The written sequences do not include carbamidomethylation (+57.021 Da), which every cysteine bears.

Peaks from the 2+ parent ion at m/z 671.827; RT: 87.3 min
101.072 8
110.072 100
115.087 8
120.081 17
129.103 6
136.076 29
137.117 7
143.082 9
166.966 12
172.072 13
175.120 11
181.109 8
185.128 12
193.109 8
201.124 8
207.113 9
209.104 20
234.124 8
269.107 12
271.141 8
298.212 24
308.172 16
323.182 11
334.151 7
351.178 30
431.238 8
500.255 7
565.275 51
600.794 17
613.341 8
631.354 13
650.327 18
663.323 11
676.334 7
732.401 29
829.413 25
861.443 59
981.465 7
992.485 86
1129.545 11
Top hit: [Carbamyl]-VAHMETSLGQAR (fairly high)
Modifications: carbamylation on the N-terminus; Organism: Homo sapiens; Order not shown by the fragments: S7-L8, G9-A11
Interpreted peaks:
y(1) 175.120
y(4) 431.238
y(6) 631.354
y(7) 732.401
y(8) 861.443
y(9) 992.485
y(10) 1129.545
y(10)^2+ 565.275
y(11)^2+ 600.794
b(1) 143.082
b(3) 351.178
y(6)-H2O 613.341
a(1) 115.087
a(3) 323.182
p-NH3^2+ 663.323
internal-AH-CO 181.109
internal-SL 201.124
internal-AH 209.104
internal-HM 269.107
Q immonium 101.072
H immonium 110.072

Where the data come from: Organism: Homo sapiens. Recorded for this sample: material: cultured cells; method: SILAC triplex (light, medium, heavy), Q Exactive HCD DDA; mixed cell types: embryonic stem cells, embryonic stem cell-derived MSC, bone marrow-derived MSC; extract: chromatin-bound protein fraction; fraction: 4. The protease here was trypsin. For these spectra the fragmentation method was HCD.